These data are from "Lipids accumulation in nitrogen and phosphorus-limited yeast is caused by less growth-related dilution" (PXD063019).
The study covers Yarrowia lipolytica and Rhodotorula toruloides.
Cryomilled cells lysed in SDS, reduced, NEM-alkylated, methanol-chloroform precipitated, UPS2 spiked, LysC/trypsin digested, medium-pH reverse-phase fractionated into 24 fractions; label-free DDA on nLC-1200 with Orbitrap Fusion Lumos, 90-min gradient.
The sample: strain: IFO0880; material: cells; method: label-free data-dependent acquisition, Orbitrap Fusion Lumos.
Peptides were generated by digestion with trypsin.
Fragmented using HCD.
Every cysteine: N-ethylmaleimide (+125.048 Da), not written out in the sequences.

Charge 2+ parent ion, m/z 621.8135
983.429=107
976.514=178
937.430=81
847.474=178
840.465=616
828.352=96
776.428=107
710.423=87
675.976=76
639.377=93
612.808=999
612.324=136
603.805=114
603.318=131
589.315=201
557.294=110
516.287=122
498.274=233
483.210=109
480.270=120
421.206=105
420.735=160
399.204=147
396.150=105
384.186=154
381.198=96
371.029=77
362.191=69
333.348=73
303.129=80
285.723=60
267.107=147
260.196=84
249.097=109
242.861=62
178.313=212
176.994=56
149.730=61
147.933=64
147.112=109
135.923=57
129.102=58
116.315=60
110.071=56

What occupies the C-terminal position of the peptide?
Residue: lysine (K).

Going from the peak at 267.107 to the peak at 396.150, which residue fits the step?
The interval measures 129.043 and matches glutamate (E), residue mass 129.043.

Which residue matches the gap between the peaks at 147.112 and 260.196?
The gap amounts to 113.084; the matching residue is leucine or isoleucine (L/I) at residue mass 113.084.

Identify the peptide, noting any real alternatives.
EHEAHLEHIK (0.99)

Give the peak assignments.
m/z 612.81: prec-H2O^2+
m/z 847.47: y7
m/z 976.51: y8
m/z 267.11: b2
m/z 557.29: y9^2+
m/z 249.10: b2-H2O
m/z 483.21: b8-H2O^2+
m/z 147.11: y1
m/z 983.43: b8
m/z 776.43: y6
m/z 396.15: b3
m/z 828.35: b7-H2O
m/z 639.38: y5
m/z 260.20: y2
m/z 129.10: y1-H2O
m/z 110.07: imm(H)